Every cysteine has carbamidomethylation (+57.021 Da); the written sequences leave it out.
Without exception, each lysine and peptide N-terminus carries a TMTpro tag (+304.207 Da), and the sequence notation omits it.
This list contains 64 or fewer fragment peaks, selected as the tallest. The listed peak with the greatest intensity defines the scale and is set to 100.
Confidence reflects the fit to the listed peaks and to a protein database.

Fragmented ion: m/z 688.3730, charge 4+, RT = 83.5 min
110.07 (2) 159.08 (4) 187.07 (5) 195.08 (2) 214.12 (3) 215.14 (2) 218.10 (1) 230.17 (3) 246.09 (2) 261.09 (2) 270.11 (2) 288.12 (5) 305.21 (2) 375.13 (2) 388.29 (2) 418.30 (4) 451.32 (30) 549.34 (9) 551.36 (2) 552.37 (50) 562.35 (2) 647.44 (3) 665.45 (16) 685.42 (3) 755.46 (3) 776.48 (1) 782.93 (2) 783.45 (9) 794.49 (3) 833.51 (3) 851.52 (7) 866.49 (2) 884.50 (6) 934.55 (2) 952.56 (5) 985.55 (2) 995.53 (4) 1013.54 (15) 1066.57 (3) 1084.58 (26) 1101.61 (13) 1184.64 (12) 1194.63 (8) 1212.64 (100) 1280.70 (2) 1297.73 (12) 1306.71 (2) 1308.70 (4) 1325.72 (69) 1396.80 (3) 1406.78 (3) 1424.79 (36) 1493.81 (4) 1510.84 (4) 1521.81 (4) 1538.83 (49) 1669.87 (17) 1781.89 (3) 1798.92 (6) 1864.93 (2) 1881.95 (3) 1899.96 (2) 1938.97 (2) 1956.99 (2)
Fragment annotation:
y1	451.32
y2	552.37
y3	665.45
y4	794.49
y5	851.52
y6	952.56
b1	418.30
b2	549.34
b4	783.45
b5	884.50
b6	1013.54
b7	1084.58
b8	1212.64
b9	1325.72
b10	1424.79
b11	1538.83
b12	1669.87
b13	1798.92
b14	1899.96
b15	1956.99
y3-H2O	647.44
y4-H2O	776.48
y5-H2O	833.51
y6-H2O	934.55
b5-H2O	866.49
b6-H2O	995.53
b7-H2O	1066.57
b8-H2O	1194.63
b9-NH3	1308.70
b10-H2O	1406.78
b11-NH3	1521.81
b13-NH3	1781.89
b14-H2O	1881.95
b15-H2O	1938.97
a4	755.46
a6	985.55
a8	1184.64
a9	1297.73
a10	1396.80
a11	1510.84
internal TG	159.08
internal GE	187.07
internal VN	214.12
internal LT	215.14
internal NM-CO	218.10
internal NM	246.09
internal ME	261.09
internal ETG-H2O	270.11
internal ETG	288.12
internal NME	375.13
immonium H	110.07
whole tag	305.21
Putative peptide: IMPHTEAQIVNMETGELTK (confidence 0.99)
Chemical formula: C107[13C]14H202N26[15N]4O37S2
Theoretical neutral mass: 2749.4640 Da
Error: -0.4 ppm
Intensity explained: 94%
Cleavages seen: 17 of 18
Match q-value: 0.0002

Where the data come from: Organism of origin: Rattus norvegicus. Recorded for this sample: material: hippocampus; time: young adult (8 weeks old at start); tmt mix: ethanol gavage and water gavage rats; fraction: 2. The peptides result from digestion with trypsin. Acquisition instrument: Q Exactive HF.